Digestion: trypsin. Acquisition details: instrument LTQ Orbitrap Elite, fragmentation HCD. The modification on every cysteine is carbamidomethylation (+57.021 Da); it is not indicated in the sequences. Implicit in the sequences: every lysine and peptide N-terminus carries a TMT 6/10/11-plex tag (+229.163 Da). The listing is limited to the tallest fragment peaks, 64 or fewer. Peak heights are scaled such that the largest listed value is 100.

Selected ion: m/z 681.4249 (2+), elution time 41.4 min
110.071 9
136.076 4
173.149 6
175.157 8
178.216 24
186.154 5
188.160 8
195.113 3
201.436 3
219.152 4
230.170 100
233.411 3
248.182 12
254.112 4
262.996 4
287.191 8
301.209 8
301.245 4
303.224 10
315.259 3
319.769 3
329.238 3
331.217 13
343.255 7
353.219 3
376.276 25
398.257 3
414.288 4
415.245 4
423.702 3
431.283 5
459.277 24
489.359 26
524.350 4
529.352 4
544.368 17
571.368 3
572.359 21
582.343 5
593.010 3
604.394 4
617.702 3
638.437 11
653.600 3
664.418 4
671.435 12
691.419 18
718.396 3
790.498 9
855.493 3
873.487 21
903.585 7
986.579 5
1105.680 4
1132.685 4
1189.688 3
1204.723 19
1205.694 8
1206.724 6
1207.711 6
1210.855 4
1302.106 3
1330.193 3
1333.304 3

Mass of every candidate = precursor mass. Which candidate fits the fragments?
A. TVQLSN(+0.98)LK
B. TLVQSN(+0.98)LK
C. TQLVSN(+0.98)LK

Selected: C, TQLVSN(+0.98)LK. The matched b and y ions number 8 for A, 8 for B and 12 for C.

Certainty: 0.99
What each peak is: 230.17 cleaved tag; 303.22 a1; 331.22 b1; 376.28 y1; 431.28 a2; 459.28 b2; 489.36 y2; 544.37 a3; 572.36 b3; 604.39 y3; 671.44 b4; 691.42 y4; 790.50 y5; 855.49 b6-H2O; 873.49 b6; 903.59 y6; 986.58 b7